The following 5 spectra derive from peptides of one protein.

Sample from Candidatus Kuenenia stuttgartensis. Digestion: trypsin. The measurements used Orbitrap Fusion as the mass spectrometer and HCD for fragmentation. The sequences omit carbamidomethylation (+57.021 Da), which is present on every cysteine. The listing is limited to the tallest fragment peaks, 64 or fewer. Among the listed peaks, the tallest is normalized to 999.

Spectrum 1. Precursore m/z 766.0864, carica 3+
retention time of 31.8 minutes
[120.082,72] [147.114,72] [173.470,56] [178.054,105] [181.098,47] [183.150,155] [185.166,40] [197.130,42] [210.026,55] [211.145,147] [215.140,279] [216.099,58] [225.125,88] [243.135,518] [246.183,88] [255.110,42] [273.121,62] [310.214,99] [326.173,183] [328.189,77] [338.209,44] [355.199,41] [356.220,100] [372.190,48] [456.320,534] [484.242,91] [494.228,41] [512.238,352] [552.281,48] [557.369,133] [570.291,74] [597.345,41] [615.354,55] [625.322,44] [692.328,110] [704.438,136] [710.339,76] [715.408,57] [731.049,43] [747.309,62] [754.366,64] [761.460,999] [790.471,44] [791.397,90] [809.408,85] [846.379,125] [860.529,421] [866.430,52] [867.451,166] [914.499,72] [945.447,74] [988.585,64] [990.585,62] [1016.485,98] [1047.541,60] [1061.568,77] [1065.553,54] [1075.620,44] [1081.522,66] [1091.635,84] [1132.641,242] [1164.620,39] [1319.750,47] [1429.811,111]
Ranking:
- ELLPIDGEPTVGSQVGFTPLVK: high, 99%
Assignments: imm. F = 120.082; y1 = 147.114; internal LP-CO = 183.150; internal LP = 211.145; a2 = 215.140; internal SQ = 216.099; b2-H2O = 225.125; b2 = 243.135; y2 = 246.183; internal GSQ-H2O = 255.110; internal GSQ = 273.121; internal PLV = 310.214; internal PID = 326.173; b3-H2O = 338.209; internal PTVG = 355.199; b3 = 356.220; internal VGSQ = 372.190; y4 = 456.320; internal PIDGE = 512.238; y5 = 557.369; internal PTVGSQ = 570.291; y6 = 704.438; y14++ = 715.408; y7 = 761.460; y8 = 860.529; b8 = 867.451; y9 = 988.585; b10-H2O = 1047.541; b10 = 1065.553; y10 = 1075.620; y11 = 1132.641; b11 = 1164.620; y14 = 1429.811

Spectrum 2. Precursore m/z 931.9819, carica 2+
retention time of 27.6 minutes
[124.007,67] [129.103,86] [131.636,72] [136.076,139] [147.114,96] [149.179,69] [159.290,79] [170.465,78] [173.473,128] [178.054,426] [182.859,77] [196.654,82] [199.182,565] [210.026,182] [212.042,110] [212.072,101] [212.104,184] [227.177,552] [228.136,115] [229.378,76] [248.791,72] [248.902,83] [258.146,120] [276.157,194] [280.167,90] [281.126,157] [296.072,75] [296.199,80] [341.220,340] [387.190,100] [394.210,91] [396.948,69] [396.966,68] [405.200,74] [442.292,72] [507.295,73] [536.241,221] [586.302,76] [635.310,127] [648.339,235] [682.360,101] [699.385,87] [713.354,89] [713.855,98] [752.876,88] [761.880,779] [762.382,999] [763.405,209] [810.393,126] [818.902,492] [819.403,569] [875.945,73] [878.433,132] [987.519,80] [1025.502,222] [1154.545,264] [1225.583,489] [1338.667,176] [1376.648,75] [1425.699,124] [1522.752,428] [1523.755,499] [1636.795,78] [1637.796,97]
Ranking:
- IINPSLAEFDKVMEEK: high, 99%
Assignments: y1-H2O = 129.103; y1 = 147.114; a2 = 199.182; internal NP = 212.104; b2 = 227.177; internal IN = 228.136; y2-H2O = 258.146; y2 = 276.157; b3 = 341.220; y3-H2O = 387.190; y3 = 405.200; b5-H2O = 507.295; y4 = 536.241; y5 = 635.310; y12++ = 713.354; y12++ iso1 = 713.855; y13-H2O++ = 752.876; y13++ = 761.880; y13++ iso1 = 762.382; y6 = 763.405; y14-NH3++ = 810.393; y14++ = 818.902; y14++ iso1 = 819.403; y7 = 878.433; y8 = 1025.502; y9 = 1154.545; y10 = 1225.583; y11 = 1338.667; y12 = 1425.699; y13 = 1522.752; y13 iso1 = 1523.755; y14 = 1636.795; y14 iso1 = 1637.796

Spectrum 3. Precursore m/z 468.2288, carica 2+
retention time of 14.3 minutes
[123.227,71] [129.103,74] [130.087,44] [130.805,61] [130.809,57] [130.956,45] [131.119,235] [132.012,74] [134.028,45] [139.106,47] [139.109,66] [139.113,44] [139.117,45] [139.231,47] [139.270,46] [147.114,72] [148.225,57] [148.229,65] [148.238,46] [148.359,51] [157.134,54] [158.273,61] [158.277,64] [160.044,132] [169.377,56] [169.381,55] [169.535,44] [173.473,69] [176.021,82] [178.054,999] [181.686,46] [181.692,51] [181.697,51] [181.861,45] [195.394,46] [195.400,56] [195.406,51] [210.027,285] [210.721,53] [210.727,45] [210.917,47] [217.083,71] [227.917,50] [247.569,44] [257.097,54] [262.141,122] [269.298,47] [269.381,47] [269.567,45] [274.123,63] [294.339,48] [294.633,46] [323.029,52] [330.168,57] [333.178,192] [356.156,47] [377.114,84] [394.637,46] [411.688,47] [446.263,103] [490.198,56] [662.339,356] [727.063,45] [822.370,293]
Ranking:
- LCSEIADK: high, 99%
Assignments: y1-H2O = 129.103; y1-NH3 = 130.087; y1 = 147.114; y2 = 262.141; b2 = 274.123; internal SEI = 330.168; y3 = 333.178; internal CSE = 377.114; y7++ = 411.688; y4 = 446.263; b4 = 490.198; y6 = 662.339; y7 = 822.370

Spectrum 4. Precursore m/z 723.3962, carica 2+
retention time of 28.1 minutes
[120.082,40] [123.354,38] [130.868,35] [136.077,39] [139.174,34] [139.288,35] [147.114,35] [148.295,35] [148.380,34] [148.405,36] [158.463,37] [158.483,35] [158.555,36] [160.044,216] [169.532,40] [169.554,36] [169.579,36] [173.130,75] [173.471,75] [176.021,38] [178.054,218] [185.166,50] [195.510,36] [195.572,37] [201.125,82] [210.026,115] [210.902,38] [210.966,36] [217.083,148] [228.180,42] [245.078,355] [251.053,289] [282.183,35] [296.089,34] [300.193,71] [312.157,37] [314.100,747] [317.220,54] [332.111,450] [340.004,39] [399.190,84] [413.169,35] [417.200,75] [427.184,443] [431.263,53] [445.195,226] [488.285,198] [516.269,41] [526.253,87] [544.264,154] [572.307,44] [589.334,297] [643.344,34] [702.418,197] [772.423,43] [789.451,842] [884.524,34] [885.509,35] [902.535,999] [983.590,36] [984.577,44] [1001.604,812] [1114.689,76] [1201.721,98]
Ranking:
- DESIVISITGNGLK: high, 99%
Assignments: y1 = 147.114; internal SI-CO = 173.130; internal SI = 201.125; a2 = 217.083; b2 = 245.078; y3-NH3 = 300.193; b3-H2O = 314.100; y3 = 317.220; b3 = 332.111; a4 = 417.200; b4-H2O = 427.184; y4 = 431.263; b4 = 445.195; y5 = 488.285; a5 = 516.269; b5-H2O = 526.253; b5 = 544.264; y6-NH3 = 572.307; y6 = 589.334; y7 = 702.418; y8-NH3 = 772.423; y8 = 789.451; y9-H2O = 884.524; y9-NH3 = 885.509; y9 = 902.535; y10-H2O = 983.590; y10-NH3 = 984.577; y10 = 1001.604; y11 = 1114.689; y12 = 1201.721

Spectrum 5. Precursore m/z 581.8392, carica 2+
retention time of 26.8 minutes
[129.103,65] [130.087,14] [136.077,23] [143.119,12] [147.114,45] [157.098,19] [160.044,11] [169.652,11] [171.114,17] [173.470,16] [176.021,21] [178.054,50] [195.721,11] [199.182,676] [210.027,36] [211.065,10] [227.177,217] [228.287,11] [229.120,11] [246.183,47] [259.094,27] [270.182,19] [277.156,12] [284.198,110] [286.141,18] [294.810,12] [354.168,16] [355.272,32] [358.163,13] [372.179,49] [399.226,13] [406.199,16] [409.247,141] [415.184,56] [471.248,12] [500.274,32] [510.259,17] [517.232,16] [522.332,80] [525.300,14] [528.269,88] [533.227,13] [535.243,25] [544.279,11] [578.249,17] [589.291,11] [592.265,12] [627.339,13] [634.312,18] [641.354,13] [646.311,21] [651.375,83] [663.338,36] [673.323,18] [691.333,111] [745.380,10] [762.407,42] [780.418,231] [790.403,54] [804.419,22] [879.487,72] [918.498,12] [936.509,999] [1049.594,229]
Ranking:
- ILGVEELYVK: high, 99%
Assignments: y1-H2O = 129.103; y1-NH3 = 130.087; imm. Y = 136.077; internal LG-CO = 143.119; y1 = 147.114; internal GV = 157.098; internal LG = 171.114; a2 = 199.182; b2 = 227.177; internal VE = 229.120; y2 = 246.183; internal EE = 259.094; internal LGV = 270.182; internal LY = 277.156; b3 = 284.198; internal GVE = 286.141; internal EEL-H2O = 354.168; internal VEE = 358.163; internal EEL = 372.179; internal LGVE = 399.226; internal ELY = 406.199; y3 = 409.247; internal GVEE = 415.184; internal VEEL = 471.248; y4 = 522.332; y9++ = 525.300; internal EELY = 535.243; b6 = 641.354; y5 = 651.375; y6-H2O = 762.407; y6 = 780.418; y7 = 879.487; y8-H2O = 918.498; y8 = 936.509; y9 = 1049.594

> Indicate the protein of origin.
Threonine synthase (thrC, Q1PUL7, Kuenenia stuttgartiensis).

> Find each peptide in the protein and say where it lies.
ELLPIDGEPTVGSQVGFTPLVK (69-90), ILGVEELYVK (97-106), LCSEIADK (196-203), DESIVISITGNGLK (375-388), IINPSLAEFDKVMEEK (402-417).

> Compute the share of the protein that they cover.
Covered residues: 70/422 (17%).